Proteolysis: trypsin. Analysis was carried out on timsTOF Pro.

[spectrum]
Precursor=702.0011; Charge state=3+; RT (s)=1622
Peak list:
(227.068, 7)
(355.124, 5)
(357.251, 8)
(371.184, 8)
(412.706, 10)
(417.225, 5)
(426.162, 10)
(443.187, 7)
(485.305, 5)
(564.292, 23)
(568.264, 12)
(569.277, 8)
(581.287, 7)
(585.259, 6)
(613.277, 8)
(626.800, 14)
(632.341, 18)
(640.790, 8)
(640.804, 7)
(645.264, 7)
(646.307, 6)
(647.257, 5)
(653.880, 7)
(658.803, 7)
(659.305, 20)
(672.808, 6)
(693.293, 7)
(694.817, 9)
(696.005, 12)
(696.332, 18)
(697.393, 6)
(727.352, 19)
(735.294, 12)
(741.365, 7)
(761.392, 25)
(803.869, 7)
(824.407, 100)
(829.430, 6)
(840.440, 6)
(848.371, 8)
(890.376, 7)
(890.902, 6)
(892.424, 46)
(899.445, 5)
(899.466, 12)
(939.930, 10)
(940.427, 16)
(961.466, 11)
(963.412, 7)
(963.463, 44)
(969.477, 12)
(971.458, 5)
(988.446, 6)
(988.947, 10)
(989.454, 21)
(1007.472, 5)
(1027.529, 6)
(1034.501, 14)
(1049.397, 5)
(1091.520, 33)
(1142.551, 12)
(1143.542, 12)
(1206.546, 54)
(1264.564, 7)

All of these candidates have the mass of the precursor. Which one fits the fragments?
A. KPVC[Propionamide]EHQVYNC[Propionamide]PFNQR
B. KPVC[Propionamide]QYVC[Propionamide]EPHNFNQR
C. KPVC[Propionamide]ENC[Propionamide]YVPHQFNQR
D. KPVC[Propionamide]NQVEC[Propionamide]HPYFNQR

Choice D, KPVC[Propionamide]NQVEC[Propionamide]HPYFNQR. b and y ions matched to peaks: 5 for A, 5 for B, 5 for C and 17 for D.

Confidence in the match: high
Matched peaks: 417.225 -> y3 | 564.292 -> y4 | 727.352 -> y5 | 824.407 -> y6 | 412.706 -> y6(2+) | 961.466 -> y7 | 568.264 -> y8(2+) | 1264.564 -> y9 | 890.376 -> y13(2+) | 939.930 -> y14(2+) | 988.446 -> y15(2+) | 659.305 -> y15(3+) | 741.365 -> b6 | 371.184 -> b6(2+) | 840.440 -> b7 | 969.477 -> b8 | 1143.542 -> b9 | 640.804 -> b10(2+) | 696.005 -> precursor-H2O(3+) | 696.332 -> precursor-NH3(3+) | 613.277 -> internal PVC[Propionamide]NQ | 940.427 -> y14(2+) iso1 | 988.947 -> y15(2+) iso1 | 989.454 -> y15(2+) iso2